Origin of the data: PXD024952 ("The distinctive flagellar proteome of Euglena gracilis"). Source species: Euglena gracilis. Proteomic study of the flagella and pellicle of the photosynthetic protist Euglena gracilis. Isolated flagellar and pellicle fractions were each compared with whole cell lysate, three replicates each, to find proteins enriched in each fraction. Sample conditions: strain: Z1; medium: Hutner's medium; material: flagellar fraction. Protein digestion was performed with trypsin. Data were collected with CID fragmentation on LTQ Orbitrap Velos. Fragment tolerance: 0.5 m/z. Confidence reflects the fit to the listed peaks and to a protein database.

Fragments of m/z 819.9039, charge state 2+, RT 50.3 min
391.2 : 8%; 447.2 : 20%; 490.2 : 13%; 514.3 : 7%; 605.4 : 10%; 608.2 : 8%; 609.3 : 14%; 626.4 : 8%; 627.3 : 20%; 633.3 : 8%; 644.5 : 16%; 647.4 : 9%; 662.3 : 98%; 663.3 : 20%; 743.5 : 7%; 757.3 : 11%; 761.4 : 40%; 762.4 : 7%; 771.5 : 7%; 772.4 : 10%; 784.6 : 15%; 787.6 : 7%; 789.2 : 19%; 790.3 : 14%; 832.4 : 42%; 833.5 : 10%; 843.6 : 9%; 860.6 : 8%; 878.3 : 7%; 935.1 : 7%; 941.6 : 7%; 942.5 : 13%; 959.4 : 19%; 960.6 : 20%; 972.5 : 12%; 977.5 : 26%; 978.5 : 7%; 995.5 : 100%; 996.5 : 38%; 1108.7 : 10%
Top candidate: TTVDNIYAVGDVTDR
Probability: 0.99
Runners-up: none found
Mods: none; Molecular formula: C69H111N19O27; Monoisotopic mass: 1637.7897 Da; Mass error: +2.2 ppm; Matched intensity: 70%; Bond coverage: 8 of 14
Fragment assignments: {"y3": 391.2, "y4": 490.2, "b5-NH3": 514.3, "y5": 605.4, "b6-H2O": 626.4, "b6-NH3": 627.3, "y6": 662.3, "y6 isotope": 663.3, "y7-H2O": 743.5, "y7": 761.4, "y7 isotope": 762.4, "y8": 832.4, "y8 isotope": 833.5, "b8": 878.3, "b9-H2O": 959.4, "b9-NH3": 960.6, "b9": 977.5, "y9": 995.5, "y9 isotope": 996.5, "y10": 1108.7}